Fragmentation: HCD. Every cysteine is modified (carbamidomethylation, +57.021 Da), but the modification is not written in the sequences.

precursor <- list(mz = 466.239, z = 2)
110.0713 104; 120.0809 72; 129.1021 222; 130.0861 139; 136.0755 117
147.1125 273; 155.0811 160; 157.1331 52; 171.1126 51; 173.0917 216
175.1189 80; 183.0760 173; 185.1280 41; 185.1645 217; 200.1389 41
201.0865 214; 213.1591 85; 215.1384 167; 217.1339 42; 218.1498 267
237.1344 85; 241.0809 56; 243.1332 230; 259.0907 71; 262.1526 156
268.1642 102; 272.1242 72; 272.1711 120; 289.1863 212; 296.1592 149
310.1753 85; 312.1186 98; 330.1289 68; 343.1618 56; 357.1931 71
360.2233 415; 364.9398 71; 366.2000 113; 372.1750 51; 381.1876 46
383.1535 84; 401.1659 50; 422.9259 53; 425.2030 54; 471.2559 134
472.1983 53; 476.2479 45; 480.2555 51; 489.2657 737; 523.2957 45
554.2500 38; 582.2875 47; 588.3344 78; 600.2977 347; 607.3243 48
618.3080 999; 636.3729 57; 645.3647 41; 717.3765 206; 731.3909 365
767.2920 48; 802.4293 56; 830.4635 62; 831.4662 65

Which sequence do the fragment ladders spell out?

Precursor: m/z 466.239; charge: 2+; neutral mass: 930.463 Da.

The y ions, taken from the C-terminus, build up from water plus a proton (19.018):
y1 147.1125: +128.0947 = K
y2 218.1498: +71.0373 = A
y3 289.1863: +71.0365 = A
y4 360.2233: +71.0370 = A
y5 489.2657: +129.0424 = E
y6 618.3080: +129.0423 = E
y7 731.3909: +113.0829 = L/I
y8 802.4293: +71.0384 = A
Difference between MH+ and the last y ion: 129.04 = E

Spectrum assigned to EALEEAAAK (calc. 930.466 Da). Note that the steps do not separate L from I.

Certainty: confident
Annotated peaks: y1 (147.1125) | y2 (218.1498) | y3 (289.1863) | y4 (360.2233) | y5 (489.2657) | y6 (618.3080) | y7 (731.3909) | y7²⁺ (366.2000) | y8 (802.4293) | b2 (201.0865) | y1-H2O (129.1021) | y1-NH3 (130.0861) | y2-H2O (200.1389) | y5-H2O (471.2559) | y6-H2O (600.2977) | y7-H2O²⁺ (357.1931) | b2-H2O (183.0760) | b3-H2O (296.1592) | b4-H2O (425.2030) | b5-H2O (554.2500) | a2 (173.0917) | internal AL-CO (157.1331) | internal AL (185.1280) | internal LE-CO (215.1384) | internal EE-H2O (241.0809) | internal LE (243.1332) | internal EE (259.0907) | internal EAA (272.1242) | internal EEA-H2O (312.1186) | internal EEA (330.1289) | internal EAAA (343.1618) | internal LEE (372.1750) | internal EEAA (401.1659)